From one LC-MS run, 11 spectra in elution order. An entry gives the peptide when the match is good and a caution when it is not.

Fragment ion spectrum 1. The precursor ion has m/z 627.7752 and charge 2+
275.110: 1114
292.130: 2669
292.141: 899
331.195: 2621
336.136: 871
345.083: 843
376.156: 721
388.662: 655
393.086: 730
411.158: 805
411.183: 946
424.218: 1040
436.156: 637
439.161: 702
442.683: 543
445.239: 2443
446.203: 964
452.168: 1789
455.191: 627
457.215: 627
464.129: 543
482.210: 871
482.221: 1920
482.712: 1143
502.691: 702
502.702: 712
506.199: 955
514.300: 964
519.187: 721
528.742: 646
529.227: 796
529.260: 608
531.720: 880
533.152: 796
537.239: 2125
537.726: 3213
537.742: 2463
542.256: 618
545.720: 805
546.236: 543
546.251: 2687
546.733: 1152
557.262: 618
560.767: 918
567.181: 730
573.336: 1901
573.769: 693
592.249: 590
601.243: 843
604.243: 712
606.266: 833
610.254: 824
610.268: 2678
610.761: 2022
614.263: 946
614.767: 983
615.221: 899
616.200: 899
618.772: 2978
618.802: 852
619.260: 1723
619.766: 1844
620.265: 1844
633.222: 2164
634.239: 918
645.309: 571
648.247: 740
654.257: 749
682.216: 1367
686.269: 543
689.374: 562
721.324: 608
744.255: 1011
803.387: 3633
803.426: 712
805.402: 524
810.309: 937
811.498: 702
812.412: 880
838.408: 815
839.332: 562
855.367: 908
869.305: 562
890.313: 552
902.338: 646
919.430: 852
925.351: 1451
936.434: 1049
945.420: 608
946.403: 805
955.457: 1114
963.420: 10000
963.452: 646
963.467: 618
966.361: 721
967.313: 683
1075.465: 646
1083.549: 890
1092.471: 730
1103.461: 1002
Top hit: YQC[Carbamidomethyl]DDKNPSK (confidence 99%)
Modified residues: carbamidomethylation on C3
Error: +1.0 ppm
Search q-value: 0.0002
Order not fixed by the main ion series: P8-K10
Peak identities: 963.420: y8, 803.387: y7, 537.726: y9-NH3++, 618.772: p-H2O++, 292.130: b2, 331.195: y3, 537.742: y9-H2O++ 13C, 445.239: y4, 537.239: y9-H2O++, 573.336: y5, 619.766: p-NH3++ 13C, 620.265: p-NH3++ 13C2, 452.168: b3, 619.260: p-NH3++, 682.216: b5, 810.309: b6, 482.210: y8++, 545.720: b9-H2O++, 946.403: y8-NH3, 567.181: b4, 519.187: internal C[Carbamidomethyl]DDK, 502.691: b8-NH3++, 945.420: y8-H2O, 546.236: y9++

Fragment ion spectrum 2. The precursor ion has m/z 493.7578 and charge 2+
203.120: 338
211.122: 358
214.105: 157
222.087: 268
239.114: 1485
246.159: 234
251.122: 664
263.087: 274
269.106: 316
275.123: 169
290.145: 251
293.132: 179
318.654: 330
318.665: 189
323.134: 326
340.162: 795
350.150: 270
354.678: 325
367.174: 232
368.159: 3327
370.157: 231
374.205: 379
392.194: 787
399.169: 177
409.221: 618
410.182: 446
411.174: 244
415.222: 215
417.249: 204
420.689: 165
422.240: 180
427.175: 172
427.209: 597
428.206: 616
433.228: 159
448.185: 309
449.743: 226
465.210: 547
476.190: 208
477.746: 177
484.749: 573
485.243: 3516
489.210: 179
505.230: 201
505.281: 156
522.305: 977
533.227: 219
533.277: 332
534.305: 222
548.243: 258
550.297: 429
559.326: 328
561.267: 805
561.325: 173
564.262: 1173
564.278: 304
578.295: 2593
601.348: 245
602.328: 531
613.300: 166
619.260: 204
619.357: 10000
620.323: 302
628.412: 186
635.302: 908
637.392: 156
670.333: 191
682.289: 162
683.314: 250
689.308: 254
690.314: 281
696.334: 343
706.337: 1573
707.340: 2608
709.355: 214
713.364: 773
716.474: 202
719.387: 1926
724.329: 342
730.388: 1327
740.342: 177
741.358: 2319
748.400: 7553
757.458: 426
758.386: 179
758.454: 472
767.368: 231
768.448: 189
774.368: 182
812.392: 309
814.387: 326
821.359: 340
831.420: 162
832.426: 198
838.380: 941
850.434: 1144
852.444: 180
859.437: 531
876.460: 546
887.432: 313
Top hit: not identified

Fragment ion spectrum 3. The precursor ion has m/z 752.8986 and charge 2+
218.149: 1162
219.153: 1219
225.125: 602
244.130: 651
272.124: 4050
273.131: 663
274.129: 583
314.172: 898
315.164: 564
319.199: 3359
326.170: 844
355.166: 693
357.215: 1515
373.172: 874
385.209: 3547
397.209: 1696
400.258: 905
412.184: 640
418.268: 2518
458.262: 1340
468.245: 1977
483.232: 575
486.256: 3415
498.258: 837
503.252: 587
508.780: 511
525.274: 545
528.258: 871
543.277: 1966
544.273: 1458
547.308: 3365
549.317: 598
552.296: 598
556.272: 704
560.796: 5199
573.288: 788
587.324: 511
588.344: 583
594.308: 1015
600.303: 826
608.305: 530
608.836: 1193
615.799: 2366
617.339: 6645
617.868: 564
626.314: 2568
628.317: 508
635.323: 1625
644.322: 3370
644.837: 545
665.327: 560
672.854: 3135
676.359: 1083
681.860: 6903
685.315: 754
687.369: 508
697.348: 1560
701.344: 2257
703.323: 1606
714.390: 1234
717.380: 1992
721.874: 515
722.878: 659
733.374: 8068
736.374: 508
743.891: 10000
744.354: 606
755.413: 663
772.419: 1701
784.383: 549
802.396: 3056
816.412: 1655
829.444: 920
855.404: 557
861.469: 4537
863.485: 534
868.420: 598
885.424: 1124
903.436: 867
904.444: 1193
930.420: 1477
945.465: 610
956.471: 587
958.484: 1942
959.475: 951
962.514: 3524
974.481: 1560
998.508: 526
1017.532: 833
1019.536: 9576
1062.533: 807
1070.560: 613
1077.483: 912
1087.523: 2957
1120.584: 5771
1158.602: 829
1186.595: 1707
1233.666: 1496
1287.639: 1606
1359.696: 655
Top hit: AAEITATKGDEVTAK (confidence 99%)
Modified residues: none
Error: +3.1 ppm
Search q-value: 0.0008
Order not fixed by the main ion series: A6-D10, A14-K15
Peak identities: 743.891: p-H2O++, 1019.536: y10, 681.860: y13++, 617.339: y12++, 1120.584: y11, 560.796: y11++, 272.124: b3, 385.209: b4, 486.256: b5, 644.322: b13++, 547.308: y5, 319.199: y3, 672.854: y13-H2O++, 1087.523: b11, 418.268: y4, 701.344: y7-H2O, 717.380: y14++, 468.245: b5-H2O, 958.484: b10, 1186.595: b12, 635.323: b13-H2O++, 1287.639: b13, 357.215: a4, 1233.666: y12, 544.273: b11++, 458.262: a5, 218.149: y2, 829.444: y8-H2O, 400.258: y4-H2O, 314.172: internal AEI, 1158.602: a12, 244.130: a3

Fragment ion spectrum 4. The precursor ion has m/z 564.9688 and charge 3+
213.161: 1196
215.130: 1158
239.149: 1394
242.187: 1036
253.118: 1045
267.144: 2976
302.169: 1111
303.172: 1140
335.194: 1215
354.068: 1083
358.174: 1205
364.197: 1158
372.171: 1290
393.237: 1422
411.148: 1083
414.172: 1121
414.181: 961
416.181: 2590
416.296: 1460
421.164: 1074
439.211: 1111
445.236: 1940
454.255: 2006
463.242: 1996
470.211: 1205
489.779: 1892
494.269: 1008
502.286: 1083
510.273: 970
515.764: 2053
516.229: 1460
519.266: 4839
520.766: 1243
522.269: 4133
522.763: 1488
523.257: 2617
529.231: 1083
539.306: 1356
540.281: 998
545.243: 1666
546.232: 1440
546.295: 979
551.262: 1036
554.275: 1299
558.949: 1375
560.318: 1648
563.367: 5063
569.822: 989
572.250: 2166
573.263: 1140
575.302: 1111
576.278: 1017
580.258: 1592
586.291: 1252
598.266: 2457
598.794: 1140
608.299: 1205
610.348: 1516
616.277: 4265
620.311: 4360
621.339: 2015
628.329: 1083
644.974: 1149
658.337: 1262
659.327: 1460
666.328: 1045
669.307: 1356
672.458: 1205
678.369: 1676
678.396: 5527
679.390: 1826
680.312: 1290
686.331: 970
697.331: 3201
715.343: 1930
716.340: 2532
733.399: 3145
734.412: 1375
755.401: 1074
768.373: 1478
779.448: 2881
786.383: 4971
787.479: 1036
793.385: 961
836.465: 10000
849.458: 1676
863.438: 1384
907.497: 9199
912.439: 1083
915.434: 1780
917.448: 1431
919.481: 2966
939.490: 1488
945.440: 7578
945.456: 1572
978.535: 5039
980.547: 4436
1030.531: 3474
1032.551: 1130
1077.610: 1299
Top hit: AGT[Dehydrated]MATTVAAGTDFLKR (confidence 35%); AGTMATT[Dehydrated]VAAGTDFLKR (confidence 25%); AGTMAT[Dehydrated]TVAAGTDFLKR (confidence 25%)
The site of the modification is ambiguous.
Peak identities for the first candidate: 836.465: y7, 907.497: y8, 678.396: y5, 563.367: y4, 978.535: y9, 786.383: b9, 616.277: b7, 697.331: b8-H2O, 779.448: y6, 598.266: b7-H2O, 454.255: y8++, 715.343: b8, 489.779: y9++, 768.373: b9-H2O, 416.296: y3, 539.306: y10++, 1077.610: y10, 302.169: internal TTV, 414.181: b5

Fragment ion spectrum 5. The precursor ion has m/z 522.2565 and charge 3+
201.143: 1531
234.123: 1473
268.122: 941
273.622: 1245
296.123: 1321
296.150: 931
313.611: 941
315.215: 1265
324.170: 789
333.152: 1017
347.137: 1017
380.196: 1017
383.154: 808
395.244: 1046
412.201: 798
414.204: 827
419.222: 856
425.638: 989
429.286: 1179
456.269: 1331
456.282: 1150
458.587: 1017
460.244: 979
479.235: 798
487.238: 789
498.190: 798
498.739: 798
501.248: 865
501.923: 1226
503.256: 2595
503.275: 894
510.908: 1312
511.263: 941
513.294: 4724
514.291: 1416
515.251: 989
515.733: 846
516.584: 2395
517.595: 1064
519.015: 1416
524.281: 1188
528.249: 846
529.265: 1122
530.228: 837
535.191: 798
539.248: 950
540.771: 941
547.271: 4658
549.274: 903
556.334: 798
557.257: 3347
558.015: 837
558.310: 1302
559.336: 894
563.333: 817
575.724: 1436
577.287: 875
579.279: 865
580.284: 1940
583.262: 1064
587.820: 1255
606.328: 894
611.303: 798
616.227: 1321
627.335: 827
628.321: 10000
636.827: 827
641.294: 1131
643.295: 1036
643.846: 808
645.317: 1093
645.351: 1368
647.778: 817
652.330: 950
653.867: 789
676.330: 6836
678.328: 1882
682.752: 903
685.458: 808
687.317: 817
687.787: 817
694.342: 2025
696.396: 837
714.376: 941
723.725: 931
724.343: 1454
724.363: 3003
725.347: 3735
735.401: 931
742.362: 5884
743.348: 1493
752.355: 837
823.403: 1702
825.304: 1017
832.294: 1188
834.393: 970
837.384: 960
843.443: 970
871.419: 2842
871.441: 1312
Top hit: unknown

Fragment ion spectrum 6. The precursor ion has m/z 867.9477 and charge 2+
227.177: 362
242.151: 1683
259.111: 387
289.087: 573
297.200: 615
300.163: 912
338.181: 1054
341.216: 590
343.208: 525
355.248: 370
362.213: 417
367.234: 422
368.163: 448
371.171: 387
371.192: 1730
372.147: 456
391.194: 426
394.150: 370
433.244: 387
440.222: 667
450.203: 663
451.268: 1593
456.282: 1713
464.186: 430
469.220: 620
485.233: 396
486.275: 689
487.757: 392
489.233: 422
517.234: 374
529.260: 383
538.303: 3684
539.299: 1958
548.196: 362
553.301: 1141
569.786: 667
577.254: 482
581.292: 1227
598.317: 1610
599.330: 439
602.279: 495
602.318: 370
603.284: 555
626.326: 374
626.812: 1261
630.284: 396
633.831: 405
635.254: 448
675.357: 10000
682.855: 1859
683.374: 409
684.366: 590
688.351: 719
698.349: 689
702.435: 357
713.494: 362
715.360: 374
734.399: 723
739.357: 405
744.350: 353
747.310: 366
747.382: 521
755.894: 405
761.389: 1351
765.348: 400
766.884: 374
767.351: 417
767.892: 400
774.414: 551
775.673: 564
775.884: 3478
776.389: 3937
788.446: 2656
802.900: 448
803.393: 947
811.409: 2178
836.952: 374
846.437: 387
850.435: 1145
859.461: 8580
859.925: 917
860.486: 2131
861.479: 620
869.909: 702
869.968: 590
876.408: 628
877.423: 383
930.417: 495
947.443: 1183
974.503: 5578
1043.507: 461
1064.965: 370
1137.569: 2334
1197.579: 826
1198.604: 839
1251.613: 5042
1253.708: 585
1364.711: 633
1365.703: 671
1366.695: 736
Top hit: unassigned

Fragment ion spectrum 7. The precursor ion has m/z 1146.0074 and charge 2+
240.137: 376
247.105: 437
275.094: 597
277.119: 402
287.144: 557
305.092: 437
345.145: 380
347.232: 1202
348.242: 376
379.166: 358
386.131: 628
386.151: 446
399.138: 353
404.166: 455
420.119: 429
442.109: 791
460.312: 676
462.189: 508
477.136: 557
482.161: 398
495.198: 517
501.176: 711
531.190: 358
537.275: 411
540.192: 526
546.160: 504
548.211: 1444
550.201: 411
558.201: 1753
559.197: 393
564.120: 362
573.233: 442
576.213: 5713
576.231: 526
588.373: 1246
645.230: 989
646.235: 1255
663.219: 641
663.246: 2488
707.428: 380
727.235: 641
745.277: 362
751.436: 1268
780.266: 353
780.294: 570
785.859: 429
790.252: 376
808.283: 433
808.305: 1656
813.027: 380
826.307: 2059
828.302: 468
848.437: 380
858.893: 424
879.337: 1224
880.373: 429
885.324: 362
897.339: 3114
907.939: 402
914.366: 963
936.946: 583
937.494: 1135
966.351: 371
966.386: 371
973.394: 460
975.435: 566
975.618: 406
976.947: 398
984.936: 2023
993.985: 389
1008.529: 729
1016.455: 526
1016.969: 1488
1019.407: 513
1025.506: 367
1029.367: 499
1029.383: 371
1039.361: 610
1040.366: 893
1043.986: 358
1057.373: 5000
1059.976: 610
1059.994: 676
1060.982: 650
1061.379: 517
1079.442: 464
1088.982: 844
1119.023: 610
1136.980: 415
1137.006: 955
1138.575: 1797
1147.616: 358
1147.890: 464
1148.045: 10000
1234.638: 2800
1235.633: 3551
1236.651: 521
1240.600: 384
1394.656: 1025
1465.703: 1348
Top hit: DGSC[Carbamidomethyl]GVSYAC[Carbamidomethyl]PEAGEYQISIK (confidence 75%)
Peak identities: 576.213: b6, 1057.373: b10, 1235.633: y11 13C, 897.339: b9, 1234.638: y11, 663.246: b7, 826.307: b8, 558.201: b6-H2O, 548.211: a6, 1465.703: y13, 751.436: y6, 588.373: y5, 879.337: b9-H2O, 347.232: y3, 937.494: y8, 1394.656: y12, 645.230: b7-H2O, 1137.006: p-H2O++, 1008.529: y9, 460.312: y4, 1039.361: b10-H2O, 1059.976: y19++, 477.136: b5, 1016.455: y18++, 305.092: internal GSC[Carbamidomethyl], 808.283: b8-H2O, 420.119: b4, 907.939: y16++, 1029.383: a10

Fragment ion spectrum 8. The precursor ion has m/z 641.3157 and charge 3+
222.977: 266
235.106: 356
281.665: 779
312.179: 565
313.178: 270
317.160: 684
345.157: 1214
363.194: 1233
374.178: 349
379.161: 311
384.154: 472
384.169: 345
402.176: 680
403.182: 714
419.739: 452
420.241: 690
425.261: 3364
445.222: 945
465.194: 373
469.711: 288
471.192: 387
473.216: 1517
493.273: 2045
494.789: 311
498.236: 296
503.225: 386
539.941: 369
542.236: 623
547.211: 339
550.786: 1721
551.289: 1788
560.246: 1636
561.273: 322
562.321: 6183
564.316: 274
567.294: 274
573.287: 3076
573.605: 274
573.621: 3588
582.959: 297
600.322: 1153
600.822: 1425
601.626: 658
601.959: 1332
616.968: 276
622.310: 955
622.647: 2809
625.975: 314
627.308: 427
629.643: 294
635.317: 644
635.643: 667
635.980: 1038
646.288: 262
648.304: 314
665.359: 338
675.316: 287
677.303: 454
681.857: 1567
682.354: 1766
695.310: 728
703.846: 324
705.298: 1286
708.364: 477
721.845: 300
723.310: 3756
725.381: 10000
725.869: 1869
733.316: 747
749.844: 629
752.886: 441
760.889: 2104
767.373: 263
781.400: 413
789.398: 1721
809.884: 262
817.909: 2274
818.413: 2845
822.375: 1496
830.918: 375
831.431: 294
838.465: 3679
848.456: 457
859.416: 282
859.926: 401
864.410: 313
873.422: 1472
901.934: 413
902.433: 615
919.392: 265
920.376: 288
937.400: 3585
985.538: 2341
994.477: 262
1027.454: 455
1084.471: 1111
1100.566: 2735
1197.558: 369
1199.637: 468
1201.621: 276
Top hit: GFT[Dehydrated]GGASYVDFLYHLHR (confidence 90%)
Modified residues: dehydration on T3
Error: -1.0 ppm
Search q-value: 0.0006
Order not fixed by the main ion series: H16-R17
Peak identities: 725.381: y5, 562.321: y4, 723.310: b8, 838.465: y6, 573.621: y15+++ 13C, 937.400: b10, 425.261: y3, 573.287: y15+++, 818.413: y14++ 13C, 1100.566: y8, 985.538: y7, 817.909: y14++, 760.889: y12++, 493.273: y7++, 551.289: y8++ 13C, 682.354: y10++ 13C, 550.786: y8++, 789.398: y13++, 560.246: b7, 681.857: y10++, 473.216: b6, 822.375: b9, 600.822: y9++ 13C, 705.298: b8-H2O, 363.194: y5++, 345.157: b4, 600.322: y9++, 1084.471: b11, 635.980: p-NH3+++ 13C, 622.310: y16+++, 445.222: a6, 281.665: y4++, 695.310: a8, 317.160: a4, 402.176: b5, 635.643: p-NH3+++, 635.317: p-H2O+++, 542.236: b7-H2O, 312.179: y2, 708.364: y5-NH3, 1199.637: y9, 419.739: y6++, 859.926: y15++ 13C, 1197.558: b12, 384.169: b5-H2O, 379.161: internal GASY, 859.416: y15++, 919.392: b10-H2O

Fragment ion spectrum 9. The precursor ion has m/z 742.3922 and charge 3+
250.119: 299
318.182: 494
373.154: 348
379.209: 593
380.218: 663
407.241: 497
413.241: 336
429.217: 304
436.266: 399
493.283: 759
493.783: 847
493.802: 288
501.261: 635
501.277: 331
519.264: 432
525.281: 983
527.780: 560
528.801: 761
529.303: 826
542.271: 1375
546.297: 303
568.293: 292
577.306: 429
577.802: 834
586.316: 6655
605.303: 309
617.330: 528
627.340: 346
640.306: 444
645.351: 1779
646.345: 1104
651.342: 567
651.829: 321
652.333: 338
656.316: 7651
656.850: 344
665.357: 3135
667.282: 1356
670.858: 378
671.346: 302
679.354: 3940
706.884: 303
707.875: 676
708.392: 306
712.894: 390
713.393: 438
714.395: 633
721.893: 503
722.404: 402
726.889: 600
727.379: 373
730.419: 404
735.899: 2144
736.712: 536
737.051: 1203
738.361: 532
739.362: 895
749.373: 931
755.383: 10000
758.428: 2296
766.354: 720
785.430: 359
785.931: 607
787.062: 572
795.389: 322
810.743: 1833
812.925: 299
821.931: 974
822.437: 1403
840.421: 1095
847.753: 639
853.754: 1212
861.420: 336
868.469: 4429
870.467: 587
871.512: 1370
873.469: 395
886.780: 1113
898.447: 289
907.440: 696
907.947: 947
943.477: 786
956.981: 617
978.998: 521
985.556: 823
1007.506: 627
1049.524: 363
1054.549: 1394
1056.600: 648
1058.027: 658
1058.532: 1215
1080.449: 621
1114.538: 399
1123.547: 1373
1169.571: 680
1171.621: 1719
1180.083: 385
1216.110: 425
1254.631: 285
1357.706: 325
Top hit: AVVHTHLLNADWLVNYFGR (confidence 75%)
Peak identities: 755.383: y6, 656.316: y5, 586.316: b11++, 868.469: y7, 679.354: b12++, 758.428: b7, 735.899: b13++, 645.351: b6, 1171.621: b11, 1054.549: y8, 542.271: y4, 871.512: b8, 737.051: p-NH3+++ 13C, 493.783: b9++ 13C, 577.802: b11-NH3++, 529.303: b10++ 13C, 985.556: b9, 528.801: b10++, 493.283: b9++, 1169.571: y9, 1056.600: b10, 785.931: b14++ 13C, 726.889: b13-H2O++, 379.209: y3, 527.780: y8++, 736.712: p-NH3+++, 738.361: y6-NH3, 407.241: b4, 519.264: y8-NH3++, 577.306: b11-H2O++, 436.266: b8++, 727.379: b13-NH3++, 785.430: b14++, 373.154: internal ADW, 627.340: b6-H2O, 1357.706: b12

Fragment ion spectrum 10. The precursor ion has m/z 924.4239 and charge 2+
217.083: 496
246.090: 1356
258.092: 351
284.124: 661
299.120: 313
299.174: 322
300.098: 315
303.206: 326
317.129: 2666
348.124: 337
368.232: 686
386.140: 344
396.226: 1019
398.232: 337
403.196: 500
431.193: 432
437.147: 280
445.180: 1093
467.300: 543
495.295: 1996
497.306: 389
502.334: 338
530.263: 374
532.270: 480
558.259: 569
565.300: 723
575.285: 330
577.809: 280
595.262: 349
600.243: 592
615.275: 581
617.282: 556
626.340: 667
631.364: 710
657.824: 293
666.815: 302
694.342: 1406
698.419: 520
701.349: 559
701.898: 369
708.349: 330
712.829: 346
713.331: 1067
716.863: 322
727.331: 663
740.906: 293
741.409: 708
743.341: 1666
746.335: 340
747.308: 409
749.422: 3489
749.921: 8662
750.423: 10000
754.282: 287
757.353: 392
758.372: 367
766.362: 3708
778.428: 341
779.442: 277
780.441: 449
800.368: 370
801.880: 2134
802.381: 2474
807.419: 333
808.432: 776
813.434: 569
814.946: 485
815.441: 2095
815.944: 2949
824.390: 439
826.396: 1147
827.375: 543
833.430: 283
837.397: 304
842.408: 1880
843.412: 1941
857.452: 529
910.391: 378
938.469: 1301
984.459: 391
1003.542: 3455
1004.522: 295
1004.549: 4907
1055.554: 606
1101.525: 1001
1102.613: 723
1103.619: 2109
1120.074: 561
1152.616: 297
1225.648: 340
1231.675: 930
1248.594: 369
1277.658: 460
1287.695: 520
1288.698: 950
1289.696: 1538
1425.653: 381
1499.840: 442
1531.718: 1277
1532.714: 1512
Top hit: NMAPDAFYC[Carbamidomethyl]FQ[Deamidated]LLEK (confidence 65%)
Peak identities: 766.362: y12++, 317.129: b3, 802.381: y13++ 13C, 801.880: y13++, 1532.714: y12 13C, 246.090: b2, 938.469: y7, 1531.718: y12, 1101.525: y8, 631.364: y5, 600.243: b6, 747.308: b7, 757.353: y12-H2O++, 910.391: b8, 1248.594: y9, 778.428: y6, 300.098: b3-NH3, 299.120: b3-H2O

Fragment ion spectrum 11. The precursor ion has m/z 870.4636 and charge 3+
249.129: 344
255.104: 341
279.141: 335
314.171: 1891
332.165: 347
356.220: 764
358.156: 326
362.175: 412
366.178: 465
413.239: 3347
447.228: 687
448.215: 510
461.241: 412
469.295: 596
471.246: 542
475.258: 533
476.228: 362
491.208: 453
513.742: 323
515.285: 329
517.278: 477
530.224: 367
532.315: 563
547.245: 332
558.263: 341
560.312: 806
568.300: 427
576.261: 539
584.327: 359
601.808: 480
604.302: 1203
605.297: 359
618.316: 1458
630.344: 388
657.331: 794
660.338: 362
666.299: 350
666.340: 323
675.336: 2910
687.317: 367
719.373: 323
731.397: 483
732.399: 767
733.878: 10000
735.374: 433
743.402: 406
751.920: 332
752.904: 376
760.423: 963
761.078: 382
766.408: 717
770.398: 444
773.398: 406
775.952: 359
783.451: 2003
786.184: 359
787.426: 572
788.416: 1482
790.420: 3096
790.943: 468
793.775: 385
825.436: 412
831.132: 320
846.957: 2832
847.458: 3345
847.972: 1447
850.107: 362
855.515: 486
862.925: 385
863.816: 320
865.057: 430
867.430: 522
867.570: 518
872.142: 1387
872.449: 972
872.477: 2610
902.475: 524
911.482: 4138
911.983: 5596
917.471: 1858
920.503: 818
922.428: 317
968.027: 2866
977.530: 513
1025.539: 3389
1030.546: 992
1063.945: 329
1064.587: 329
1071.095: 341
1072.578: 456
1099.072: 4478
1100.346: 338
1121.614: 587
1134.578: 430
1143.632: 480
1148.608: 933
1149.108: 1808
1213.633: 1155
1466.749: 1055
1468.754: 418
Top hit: unassigned

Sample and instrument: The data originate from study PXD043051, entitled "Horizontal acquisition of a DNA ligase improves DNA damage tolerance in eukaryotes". This sample is of Adineta vaga origin. Recorded for this sample: material: whole animal soluble protein extract. Proteolysis: trypsin. Instrument of acquisition: timsTOF Pro.